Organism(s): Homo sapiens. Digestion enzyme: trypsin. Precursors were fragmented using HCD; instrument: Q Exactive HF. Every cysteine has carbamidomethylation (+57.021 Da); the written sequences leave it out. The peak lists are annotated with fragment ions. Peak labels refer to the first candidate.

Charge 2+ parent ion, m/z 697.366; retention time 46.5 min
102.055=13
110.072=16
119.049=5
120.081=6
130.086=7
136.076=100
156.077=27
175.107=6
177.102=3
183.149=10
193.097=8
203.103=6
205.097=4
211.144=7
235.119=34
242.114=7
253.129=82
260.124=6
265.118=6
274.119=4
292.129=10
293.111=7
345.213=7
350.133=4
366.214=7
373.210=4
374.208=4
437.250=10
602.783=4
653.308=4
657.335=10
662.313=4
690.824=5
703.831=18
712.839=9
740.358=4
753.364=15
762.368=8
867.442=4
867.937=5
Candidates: unassigned